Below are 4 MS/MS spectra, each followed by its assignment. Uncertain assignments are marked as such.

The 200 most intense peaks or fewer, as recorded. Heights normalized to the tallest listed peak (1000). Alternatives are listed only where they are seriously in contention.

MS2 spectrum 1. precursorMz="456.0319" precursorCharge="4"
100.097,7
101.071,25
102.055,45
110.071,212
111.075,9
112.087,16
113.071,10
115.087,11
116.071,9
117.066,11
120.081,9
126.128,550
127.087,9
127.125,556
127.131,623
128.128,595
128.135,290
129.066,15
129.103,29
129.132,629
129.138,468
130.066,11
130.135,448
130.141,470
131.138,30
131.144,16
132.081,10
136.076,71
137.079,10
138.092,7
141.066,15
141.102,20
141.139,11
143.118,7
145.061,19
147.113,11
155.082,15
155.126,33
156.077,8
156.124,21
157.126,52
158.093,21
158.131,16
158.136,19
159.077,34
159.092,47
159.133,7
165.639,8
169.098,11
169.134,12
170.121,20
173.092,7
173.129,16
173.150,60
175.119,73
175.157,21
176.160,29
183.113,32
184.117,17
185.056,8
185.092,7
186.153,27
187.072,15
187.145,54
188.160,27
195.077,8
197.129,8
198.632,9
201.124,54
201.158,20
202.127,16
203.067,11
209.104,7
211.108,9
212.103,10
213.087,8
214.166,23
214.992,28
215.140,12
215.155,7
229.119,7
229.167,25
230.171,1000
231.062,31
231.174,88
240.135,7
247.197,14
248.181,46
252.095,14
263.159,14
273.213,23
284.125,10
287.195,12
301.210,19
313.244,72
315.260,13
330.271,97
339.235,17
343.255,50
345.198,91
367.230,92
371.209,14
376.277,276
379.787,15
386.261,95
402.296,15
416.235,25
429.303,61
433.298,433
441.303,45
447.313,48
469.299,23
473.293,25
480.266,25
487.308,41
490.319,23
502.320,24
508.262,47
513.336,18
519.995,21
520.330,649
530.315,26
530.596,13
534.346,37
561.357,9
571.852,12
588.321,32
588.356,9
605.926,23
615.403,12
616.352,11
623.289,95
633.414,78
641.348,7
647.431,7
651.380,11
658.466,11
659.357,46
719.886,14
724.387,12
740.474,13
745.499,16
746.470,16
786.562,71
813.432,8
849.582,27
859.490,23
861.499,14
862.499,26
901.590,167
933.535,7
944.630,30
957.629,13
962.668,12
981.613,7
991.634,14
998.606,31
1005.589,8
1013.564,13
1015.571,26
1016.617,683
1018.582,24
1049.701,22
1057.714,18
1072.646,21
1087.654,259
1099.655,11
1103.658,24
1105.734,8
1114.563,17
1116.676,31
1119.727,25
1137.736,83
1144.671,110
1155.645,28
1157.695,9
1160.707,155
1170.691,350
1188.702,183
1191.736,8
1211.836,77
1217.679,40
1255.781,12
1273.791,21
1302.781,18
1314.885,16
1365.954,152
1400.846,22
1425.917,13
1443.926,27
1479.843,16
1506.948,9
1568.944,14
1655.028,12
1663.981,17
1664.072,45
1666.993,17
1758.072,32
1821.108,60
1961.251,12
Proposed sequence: K[TMT6plex]AK[TMT6plex]DDATLSGK[TMT6plex]
Match confidence: very strong, 98%
Modified residues: a TMT 6/10/11-plex tag on K1, a TMT 6/10/11-plex tag on K3 and a TMT 6/10/11-plex tag on K11; Monoisotopic mass: 1820.0976 Da; Cleavages seen: 9 of 10
What each peak is:
| m/z | ion |
|---|---|
| 117.066 | internal-SG-CO |
| 126.128 | tag reporter |
| 127.125 | tag reporter |
| 127.131 | tag reporter |
| 128.128 | tag reporter |
| 128.135 | tag reporter |
| 129.132 | tag reporter |
| 129.138 | tag reporter |
| 130.135 | tag reporter |
| 130.141 | tag reporter |
| 131.138 | tag reporter |
| 131.144 | tag reporter |
| 145.061 | internal-SG |
| 155.082 | internal-AT-H2O |
| 159.077 | internal-DA-CO |
| 173.092 | internal-AT |
| 173.129 | internal-LS-CO |
| 183.113 | internal-LS-H2O |
| 187.072 | internal-DA |
| 187.145 | internal-TL-CO |
| 197.129 | internal-TL-H2O |
| 201.124 | internal-LS |
| 202.127 | internal-LS isotope |
| 203.067 | internal-DD-CO |
| 215.140 | internal-TL |
| 215.155 | b2++ |
| 230.171 | tag ion |
| 231.062 | internal-DD |
| 231.174 | tag ion isotope |
| 330.271 | a1 |
| 376.277 | y1 |
| 429.303 | b2 |
| 433.298 | y2 |
| 473.293 | internal-K[TMT6plex]D |
| 502.320 | y3-H2O |
| 520.330 | y3 |
| 588.321 | internal-K[TMT6plex]DD |
| 615.403 | y4-H2O |
| 633.414 | y4 |
| 659.357 | internal-AK[TMT6plex]DD |
| 786.562 | b3 |
| 901.590 | b4 |
| 998.606 | b5-H2O |
| 1016.617 | b5 |
| 1087.654 | b6 |
| 1160.707 | a7 |
| 1170.691 | b7-H2O |
| 1188.702 | b7 |
| 1821.108 | parent |

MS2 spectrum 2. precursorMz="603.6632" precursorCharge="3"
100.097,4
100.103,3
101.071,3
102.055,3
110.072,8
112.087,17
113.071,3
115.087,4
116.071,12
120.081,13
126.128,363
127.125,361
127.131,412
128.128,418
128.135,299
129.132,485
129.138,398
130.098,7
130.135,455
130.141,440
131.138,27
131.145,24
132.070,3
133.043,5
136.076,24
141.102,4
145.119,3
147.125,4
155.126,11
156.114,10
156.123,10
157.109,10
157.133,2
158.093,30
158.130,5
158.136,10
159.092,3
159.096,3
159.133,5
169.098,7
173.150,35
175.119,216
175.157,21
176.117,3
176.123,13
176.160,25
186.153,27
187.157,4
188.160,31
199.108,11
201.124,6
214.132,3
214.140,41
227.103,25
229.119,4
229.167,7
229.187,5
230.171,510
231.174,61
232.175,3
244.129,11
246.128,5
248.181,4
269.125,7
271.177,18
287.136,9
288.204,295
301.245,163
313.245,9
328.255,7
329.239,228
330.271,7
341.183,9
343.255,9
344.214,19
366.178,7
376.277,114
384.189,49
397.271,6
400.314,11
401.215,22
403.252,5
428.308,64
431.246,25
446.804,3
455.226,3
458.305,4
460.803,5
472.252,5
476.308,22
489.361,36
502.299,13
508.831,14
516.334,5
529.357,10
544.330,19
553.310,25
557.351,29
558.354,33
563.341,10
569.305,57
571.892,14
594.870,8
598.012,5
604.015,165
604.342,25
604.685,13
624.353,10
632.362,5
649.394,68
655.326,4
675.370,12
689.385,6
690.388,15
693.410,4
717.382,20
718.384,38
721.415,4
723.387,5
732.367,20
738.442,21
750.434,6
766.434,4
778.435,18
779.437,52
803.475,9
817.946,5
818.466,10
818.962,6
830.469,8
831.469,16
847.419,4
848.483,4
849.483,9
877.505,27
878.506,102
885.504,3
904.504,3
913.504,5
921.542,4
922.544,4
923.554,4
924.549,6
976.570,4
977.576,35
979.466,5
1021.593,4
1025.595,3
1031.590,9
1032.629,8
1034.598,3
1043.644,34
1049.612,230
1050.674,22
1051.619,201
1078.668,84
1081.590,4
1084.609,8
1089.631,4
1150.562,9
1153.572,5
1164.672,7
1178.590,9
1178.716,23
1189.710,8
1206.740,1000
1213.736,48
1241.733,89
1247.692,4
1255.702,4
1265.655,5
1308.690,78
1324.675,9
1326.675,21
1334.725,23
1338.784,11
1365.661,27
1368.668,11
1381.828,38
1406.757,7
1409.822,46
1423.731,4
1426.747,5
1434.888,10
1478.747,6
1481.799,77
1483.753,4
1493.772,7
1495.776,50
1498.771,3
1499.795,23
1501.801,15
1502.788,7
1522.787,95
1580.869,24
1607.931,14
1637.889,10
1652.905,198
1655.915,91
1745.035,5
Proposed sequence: [TMT6plex]-NSIMK[TMT6plex]C[Carbamidomethyl]DVDIR
Match confidence: strong, 90%
Modified residues: a TMT 6/10/11-plex tag on the N-terminus, a TMT 6/10/11-plex tag on K5 and carbamidomethylation on C6; Monoisotopic mass: 1807.9690 Da; Cleavages seen: 9 of 10; Peptide ends: one end was not made by the enzyme
What each peak is:
| m/z | ion |
|---|---|
| 112.087 | immonium R-NH3 |
| 126.128 | tag reporter |
| 127.125 | tag reporter |
| 127.131 | tag reporter |
| 128.128 | tag reporter |
| 128.135 | tag reporter |
| 129.132 | tag reporter |
| 129.138 | tag reporter |
| 130.135 | tag reporter |
| 130.141 | tag reporter |
| 131.138 | tag reporter |
| 131.145 | tag reporter |
| 133.043 | immonium C(cam) |
| 157.109 | y1-H2O |
| 158.093 | y1-NH3 |
| 175.119 | y1 |
| 176.123 | y1 isotope |
| 230.171 | tag ion |
| 231.174 | tag ion isotope |
| 271.177 | y2-NH3 |
| 288.204 | y2 |
| 344.214 | b1 |
| 403.252 | a2 |
| 431.246 | b2 |
| 502.299 | y4 |
| 516.334 | a3 |
| 544.330 | b3 |
| 675.370 | b4 |
| 817.946 | b10++ |
| 1032.629 | b5 |
| 1265.655 | y8 |
| 1406.757 | b8 |

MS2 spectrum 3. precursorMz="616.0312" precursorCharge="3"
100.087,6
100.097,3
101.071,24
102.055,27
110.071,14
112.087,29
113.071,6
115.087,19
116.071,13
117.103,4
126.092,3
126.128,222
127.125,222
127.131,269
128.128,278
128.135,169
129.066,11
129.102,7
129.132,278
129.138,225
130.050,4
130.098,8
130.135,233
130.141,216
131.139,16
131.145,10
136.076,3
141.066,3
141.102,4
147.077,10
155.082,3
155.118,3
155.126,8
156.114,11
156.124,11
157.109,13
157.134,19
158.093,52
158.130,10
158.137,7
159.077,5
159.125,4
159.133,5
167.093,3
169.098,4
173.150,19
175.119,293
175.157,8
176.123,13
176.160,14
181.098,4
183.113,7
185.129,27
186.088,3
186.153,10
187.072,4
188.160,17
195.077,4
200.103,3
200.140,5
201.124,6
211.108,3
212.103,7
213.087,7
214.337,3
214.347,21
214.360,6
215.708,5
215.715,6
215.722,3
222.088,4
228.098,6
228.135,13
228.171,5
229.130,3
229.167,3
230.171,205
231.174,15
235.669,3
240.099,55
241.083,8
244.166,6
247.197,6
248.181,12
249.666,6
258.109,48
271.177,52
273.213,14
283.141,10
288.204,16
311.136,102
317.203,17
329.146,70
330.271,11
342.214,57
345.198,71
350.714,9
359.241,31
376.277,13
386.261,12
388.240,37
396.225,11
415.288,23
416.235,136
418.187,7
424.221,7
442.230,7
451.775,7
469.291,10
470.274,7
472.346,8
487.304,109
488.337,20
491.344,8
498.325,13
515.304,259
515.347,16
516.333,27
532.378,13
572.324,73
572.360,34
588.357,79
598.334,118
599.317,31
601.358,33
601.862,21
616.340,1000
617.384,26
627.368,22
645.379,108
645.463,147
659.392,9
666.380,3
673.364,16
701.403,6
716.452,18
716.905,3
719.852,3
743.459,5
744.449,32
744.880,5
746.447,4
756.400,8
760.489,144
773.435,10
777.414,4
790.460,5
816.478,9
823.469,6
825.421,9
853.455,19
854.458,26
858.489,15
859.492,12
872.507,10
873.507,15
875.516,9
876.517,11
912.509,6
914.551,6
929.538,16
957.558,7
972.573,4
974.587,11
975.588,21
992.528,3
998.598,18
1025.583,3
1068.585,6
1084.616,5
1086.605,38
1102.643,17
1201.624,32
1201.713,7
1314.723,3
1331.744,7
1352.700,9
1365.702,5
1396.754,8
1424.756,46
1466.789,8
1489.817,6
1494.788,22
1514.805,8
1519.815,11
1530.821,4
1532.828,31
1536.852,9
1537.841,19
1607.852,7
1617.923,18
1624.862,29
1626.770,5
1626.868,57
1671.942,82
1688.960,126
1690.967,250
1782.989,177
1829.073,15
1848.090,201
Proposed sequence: K[TMT6plex]GTEVQVDDIK[TMT6plex]R
Match confidence: weak, 60%
Other contenders: [TMT6plex]-KGTEVQVDDIK[TMT6plex]R, weak, 40%
What each peak is for the leading candidate:
| m/z | ion |
|---|---|
| 101.071 | immonium Q |
| 102.055 | immonium E |
| 112.087 | immonium R-NH3 |
| 126.128 | tag reporter |
| 127.125 | tag reporter |
| 127.131 | tag reporter |
| 128.128 | tag reporter |
| 128.135 | tag reporter |
| 129.132 | tag reporter |
| 129.138 | tag reporter |
| 130.135 | tag reporter |
| 130.141 | tag reporter |
| 131.139 | tag reporter |
| 131.145 | tag reporter |
| 157.109 | y1-H2O |
| 158.093 | y1-NH3 |
| 175.119 | y1 |
| 176.123 | y1 isotope |
| 230.171 | tag ion |
| 231.174 | tag ion isotope |
| 249.666 | b3-H2O++ |
| 330.271 | a1 |
| 415.288 | b2 |
| 442.230 | internal-VQVD |
| 488.337 | a3 |
| 498.325 | b3-H2O |
| 515.347 | y2-NH3 |
| 516.333 | b3 |
| 532.378 | y2 |
| 601.358 | y8++ |
| 601.862 | y8++ isotope |
| 617.384 | a4 |
| 627.368 | b4-H2O |
| 645.379 | b4 |
| 645.463 | y3 |
| 701.403 | internal-DDIK[TMT6plex] |
| 716.452 | a5 |
| 743.459 | y4-NH3 |
| 744.449 | b5 |
| 760.489 | y4 |
| 858.489 | y5-NH3 |
| 859.492 | y5-NH3 isotope |
| 872.507 | b6 |
| 875.516 | y5 |
| 957.558 | y6-NH3 |
| 974.587 | y6 |
| 1068.585 | b8-H2O |
| 1086.605 | b8 |
| 1102.643 | y7 |
| 1201.624 | b9 |
| 1201.713 | y8 |
| 1314.723 | b10 |

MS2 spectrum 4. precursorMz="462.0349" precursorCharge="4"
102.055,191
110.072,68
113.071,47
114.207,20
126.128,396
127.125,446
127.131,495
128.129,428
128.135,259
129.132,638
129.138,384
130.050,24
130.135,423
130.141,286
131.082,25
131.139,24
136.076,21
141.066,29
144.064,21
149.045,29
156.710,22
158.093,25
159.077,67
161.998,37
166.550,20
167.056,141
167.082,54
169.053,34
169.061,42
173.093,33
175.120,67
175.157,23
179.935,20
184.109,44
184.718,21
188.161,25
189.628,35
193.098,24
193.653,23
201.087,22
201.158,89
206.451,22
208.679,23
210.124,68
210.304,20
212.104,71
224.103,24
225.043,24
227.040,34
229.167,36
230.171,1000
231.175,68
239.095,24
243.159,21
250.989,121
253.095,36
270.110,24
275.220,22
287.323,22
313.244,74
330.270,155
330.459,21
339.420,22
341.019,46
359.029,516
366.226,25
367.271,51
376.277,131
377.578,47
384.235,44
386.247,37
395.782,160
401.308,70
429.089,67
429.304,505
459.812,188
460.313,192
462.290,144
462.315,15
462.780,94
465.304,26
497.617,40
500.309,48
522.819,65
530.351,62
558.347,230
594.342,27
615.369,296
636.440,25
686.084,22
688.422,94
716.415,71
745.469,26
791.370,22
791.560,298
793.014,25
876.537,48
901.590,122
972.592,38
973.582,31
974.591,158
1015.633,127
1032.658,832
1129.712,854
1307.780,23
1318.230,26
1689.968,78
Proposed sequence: K[TMT6plex]AEGTPNQGK[TMT6plex]K[TMT6plex]
Match confidence: very strong, 98%
Modified residues: a TMT 6/10/11-plex tag on K1, a TMT 6/10/11-plex tag on K10 and a TMT 6/10/11-plex tag on K11; Monoisotopic mass: 1844.1088 Da; Cleavages seen: 9 of 10
What each peak is:
| m/z | ion |
|---|---|
| 102.055 | immonium E |
| 126.128 | tag reporter |
| 127.125 | tag reporter |
| 127.131 | tag reporter |
| 128.129 | tag reporter |
| 128.135 | tag reporter |
| 129.132 | tag reporter |
| 129.138 | tag reporter |
| 130.135 | tag reporter |
| 130.141 | tag reporter |
| 131.082 | internal-GT-CO |
| 131.139 | tag reporter |
| 141.066 | internal-GT-H2O |
| 159.077 | internal-GT |
| 173.093 | internal-AE-CO |
| 184.109 | internal-PN-CO |
| 201.087 | internal-AE |
| 212.104 | internal-PN |
| 230.171 | tag ion |
| 231.175 | tag ion isotope |
| 330.270 | a1 |
| 367.271 | y2++ |
| 376.277 | y1 |
| 395.782 | y3++ |
| 401.308 | a2 |
| 429.304 | b2 |
| 459.812 | y4++ |
| 460.313 | y4++ isotope |
| 530.351 | a3 |
| 558.347 | b3 |
| 615.369 | b4 |
| 688.422 | a5 |
| 716.415 | b5 |
| 901.590 | y4-NH3 |
| 1015.633 | y5-NH3 |
| 1032.658 | y5 |
| 1129.712 | y6 |

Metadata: Organism(s): Homo sapiens. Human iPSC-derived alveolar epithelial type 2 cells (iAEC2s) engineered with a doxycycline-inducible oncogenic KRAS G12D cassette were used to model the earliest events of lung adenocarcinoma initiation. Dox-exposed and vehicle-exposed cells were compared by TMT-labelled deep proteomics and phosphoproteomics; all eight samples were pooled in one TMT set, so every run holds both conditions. Protease for the digest: trypsin. Spectrometer: Q Exactive HF-X. Multiply charged fragments may be listed at their singly charged m/z, since the data were charge-deconvoluted.